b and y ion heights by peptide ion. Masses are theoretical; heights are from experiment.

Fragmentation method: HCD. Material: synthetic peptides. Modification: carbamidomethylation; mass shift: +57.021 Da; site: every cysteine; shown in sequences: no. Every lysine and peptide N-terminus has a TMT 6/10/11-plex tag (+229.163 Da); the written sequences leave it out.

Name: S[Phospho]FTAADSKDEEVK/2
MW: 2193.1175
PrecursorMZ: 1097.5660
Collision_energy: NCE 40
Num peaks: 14
376.276 100 y1
397.169 17 b1
475.344 41 y2
604.387 22 y3
646.877 43 y7++
733.429 56 y4
739.909 5 y9++
775.427 4 y10++
848.456 19 y5
1205.714 5 y6
1292.746 32 y7
1407.773 8 y8
1478.810 10 y9
1549.847 5 y10

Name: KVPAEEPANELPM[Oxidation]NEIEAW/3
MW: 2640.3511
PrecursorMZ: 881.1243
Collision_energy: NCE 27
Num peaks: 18
205.097 8 y1
276.134 6 y2
405.177 2 y3
556.839 6 b6++
587.428 2 b1
640.884 3 b8++
686.497 3 b2
697.906 8 b9++
762.427 50 b10++
818.969 100 b11++
867.496 3 b12++
941.013 3 b13++
1005.435 6 y8
1062.556 6 b15++
1112.672 3 b6
1119.098 3 b16++
1183.619 3 b17++
1636.931 2 b11

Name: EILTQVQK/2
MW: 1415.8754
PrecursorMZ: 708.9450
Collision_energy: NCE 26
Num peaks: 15
359.213 100 b1
376.276 61 y1
472.297 82 b2
473.300 16 y6++
504.334 83 y2
585.381 86 b3
603.403 54 y3
686.429 47 b4
731.461 52 y4
814.487 61 b5
832.509 92 y5
913.556 51 b6
945.593 76 y6
1041.614 32 b7
1058.677 61 y7